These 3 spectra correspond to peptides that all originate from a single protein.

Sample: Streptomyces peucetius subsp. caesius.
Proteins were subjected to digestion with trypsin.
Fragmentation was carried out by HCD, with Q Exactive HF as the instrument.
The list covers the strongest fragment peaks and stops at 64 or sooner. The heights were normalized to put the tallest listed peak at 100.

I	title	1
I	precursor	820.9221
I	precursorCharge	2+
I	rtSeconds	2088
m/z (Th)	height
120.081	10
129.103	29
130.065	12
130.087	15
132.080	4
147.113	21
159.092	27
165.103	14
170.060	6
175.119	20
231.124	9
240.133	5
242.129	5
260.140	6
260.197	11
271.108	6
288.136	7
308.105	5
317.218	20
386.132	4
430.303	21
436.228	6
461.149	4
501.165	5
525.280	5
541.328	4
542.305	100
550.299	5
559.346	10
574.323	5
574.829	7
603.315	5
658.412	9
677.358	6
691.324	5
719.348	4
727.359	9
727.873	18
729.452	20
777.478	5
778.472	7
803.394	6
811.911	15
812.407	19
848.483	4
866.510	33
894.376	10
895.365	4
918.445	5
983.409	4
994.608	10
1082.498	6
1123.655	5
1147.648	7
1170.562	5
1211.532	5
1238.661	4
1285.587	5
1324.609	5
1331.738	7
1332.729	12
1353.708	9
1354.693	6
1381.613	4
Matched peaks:
| m/z | ion |
|---|---|
| 866.510 | y8 |
| 129.103 | y1-18 |
| 159.092 | imm. W |
| 147.113 | y1 |
| 430.303 | y4 |
| 317.218 | y3 |
| 729.452 | y7 |
| 812.407 | parent-17^2 |
| 727.873 | y13^2 |
| 811.911 | parent-18^2 |
| 130.087 | y1-17 |
| 260.197 | y2 |
| 559.346 | y5 |
| 894.376 | b7-18 |
| 994.608 | y9 |
| 658.412 | y6 |
| 1353.708 | y12 |
| 288.136 | b2 |
| 1082.498 | b9 |
| 677.358 | y12^2 |
| 260.140 | a2 |
| 1211.532 | b10 |
| 1123.655 | y10 |
| 1324.609 | b11 |
| 691.324 | b12^2 |
| 895.365 | b7-17 |
| 983.409 | b8 |
| 541.328 | y5-18 |
| 1238.661 | y11 |
| 461.149 | internal TDDE |
Likeliest peptide: WTDDEKHAVELGLK (firm)

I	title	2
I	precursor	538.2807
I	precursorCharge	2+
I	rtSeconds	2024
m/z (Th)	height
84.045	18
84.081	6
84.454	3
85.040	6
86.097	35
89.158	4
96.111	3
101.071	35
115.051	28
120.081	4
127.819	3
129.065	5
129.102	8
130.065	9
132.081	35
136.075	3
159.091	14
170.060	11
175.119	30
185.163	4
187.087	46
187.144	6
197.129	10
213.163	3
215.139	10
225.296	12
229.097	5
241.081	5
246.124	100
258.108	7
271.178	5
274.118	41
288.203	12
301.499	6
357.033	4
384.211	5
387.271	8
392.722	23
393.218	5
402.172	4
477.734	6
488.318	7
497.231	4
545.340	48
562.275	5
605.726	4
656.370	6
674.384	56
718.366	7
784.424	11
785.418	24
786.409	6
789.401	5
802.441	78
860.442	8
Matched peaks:
| m/z | ion |
|---|---|
| 246.124 | a2 |
| 802.441 | y7 |
| 674.384 | y6 |
| 545.340 | y5 |
| 274.118 | b2 |
| 101.071 | imm. Q |
| 86.097 | imm. L/I |
| 175.119 | y1 |
| 785.418 | y7-17 |
| 392.722 | y7-18^2 |
| 84.045 | imm. E-18 |
| 159.091 | imm. W |
| 288.203 | y2 |
| 784.424 | y7-18 |
| 387.271 | y3 |
| 488.318 | y4 |
| 258.108 | internal QE |
| 656.370 | y6-18 |
| 271.178 | y2-17 |
Likeliest peptide: SWQEGTVIR (firm)

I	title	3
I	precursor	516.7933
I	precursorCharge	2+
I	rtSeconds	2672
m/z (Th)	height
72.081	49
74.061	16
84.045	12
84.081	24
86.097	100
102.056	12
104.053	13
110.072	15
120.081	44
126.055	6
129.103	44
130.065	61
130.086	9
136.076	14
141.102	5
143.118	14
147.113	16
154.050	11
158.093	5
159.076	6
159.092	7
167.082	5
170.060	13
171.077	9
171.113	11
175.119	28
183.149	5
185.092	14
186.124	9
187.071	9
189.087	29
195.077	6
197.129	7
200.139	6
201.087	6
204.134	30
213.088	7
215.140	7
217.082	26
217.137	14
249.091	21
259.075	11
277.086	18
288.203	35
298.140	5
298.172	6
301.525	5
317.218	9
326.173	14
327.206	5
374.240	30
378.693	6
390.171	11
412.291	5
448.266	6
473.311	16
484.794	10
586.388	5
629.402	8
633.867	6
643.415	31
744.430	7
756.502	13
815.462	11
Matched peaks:
| m/z | ion |
|---|---|
| 86.097 | imm. L/I |
| 72.081 | imm. V |
| 129.103 | y1-18 |
| 643.415 | y7 |
| 374.240 | y4 |
| 204.134 | y2 |
| 84.081 | imm. K-17 |
| 249.091 | a2 |
| 277.086 | b2 |
| 473.311 | y5 |
| 147.113 | y1 |
| 326.173 | b3-64 |
| 756.502 | y8 |
| 104.053 | imm. M |
| 102.056 | imm. E |
| 84.045 | imm. E-18 |
| 259.075 | b2-18 |
| 390.171 | b3 |
| 484.794 | parent-64^2 |
| 186.124 | y2-18 |
| 130.086 | y1-17 |
| 317.218 | y3 |
| 213.088 | b2-64 |
| 586.388 | y6 |
Likeliest peptide: M(+15.99)ELGLVGLGK (firm)

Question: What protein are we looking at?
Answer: Decarboxylating 6-phosphogluconate dehydrogenase (gnd, A0ABY6I8G8).

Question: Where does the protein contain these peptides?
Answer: MELGLVGLGK (1-10), WTDDEKHAVELGLK (89-102), SWQEGTVIR (200-208).

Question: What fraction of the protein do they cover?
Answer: 11% of the protein: 33 of 292 residues.